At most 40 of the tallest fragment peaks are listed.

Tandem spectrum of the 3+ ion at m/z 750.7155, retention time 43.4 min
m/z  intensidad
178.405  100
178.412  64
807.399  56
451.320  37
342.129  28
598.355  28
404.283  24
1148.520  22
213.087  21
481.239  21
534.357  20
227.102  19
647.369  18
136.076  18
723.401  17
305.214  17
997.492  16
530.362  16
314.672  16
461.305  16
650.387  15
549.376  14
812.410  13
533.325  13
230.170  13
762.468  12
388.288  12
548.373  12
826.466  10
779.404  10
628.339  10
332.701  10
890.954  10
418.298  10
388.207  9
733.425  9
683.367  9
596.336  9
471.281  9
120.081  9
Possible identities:
  (tmtpro)-VENC(cam)PDELYDIM(ox)K(tmtpro) [99%]
Mods: a TMTpro tag on the N-terminus, carbamidomethylation on C4, oxidation on M12 and a TMTpro tag on K13 | Theoretical neutral mass: 2249.1205 Da | Precursor mass error: +1.9 ppm | Protein match: Tyrosine-protein kinase Lyn (LYN, P07948) | Species: Homo sapiens
Peak annotations:
* 136.08 = Imm-Y
* 305.21 = whole tag
* 342.13 = internal PDE
* 404.28 = b1
* 451.32 = y1
* 533.33 = b2
* 534.36 = y2-CH4SO
* 598.36 = y2
* 647.37 = b3
* 762.47 = y4-CH4SO
* 779.40 = a4
* 807.40 = b4
* 826.47 = y4
* 1148.52 = b7

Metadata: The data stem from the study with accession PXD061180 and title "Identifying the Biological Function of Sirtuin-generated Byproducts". The sample analysed here came from Homo sapiens. The sample: strain: HCT116; material: cell lysate; extract: soluble fraction after 48-58 °C heat gradient; multiplexed treatments: water control, O-acetyl-ADP-ribose, ADP-ribose, nicotinamide, NAD, AMP (1 mM each). Proteolysis was carried out with trypsin. Data were collected with HCD fragmentation on Orbitrap Fusion Lumos.